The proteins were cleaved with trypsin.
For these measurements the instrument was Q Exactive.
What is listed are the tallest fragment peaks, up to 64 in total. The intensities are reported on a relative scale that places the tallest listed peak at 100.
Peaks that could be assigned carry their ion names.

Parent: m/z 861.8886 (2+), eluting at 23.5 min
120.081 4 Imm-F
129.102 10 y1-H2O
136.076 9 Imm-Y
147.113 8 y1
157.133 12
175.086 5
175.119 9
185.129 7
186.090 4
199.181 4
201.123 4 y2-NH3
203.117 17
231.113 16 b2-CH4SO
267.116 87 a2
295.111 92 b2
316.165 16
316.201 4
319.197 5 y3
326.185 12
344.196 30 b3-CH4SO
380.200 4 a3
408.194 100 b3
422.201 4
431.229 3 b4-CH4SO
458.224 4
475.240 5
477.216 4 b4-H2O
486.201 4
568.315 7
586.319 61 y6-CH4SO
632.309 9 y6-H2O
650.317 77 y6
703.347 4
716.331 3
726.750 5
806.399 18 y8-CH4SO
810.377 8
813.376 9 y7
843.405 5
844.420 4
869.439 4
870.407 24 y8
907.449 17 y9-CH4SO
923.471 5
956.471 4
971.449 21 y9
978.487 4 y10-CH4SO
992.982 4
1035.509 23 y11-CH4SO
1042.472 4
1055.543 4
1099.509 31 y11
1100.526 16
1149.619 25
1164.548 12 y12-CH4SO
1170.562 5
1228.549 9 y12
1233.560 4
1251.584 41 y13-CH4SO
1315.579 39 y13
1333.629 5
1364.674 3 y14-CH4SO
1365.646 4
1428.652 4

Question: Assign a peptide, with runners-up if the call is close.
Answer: M[Oxidation]FISEGATGYPSM[Oxidation]TAK - 0.99

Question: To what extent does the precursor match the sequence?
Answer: Against the calculated m/z of 861.8893, the error is -0.8 ppm.

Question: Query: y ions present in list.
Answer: y1, y3, y6, y7, y8, y9, y11, y12 and y13.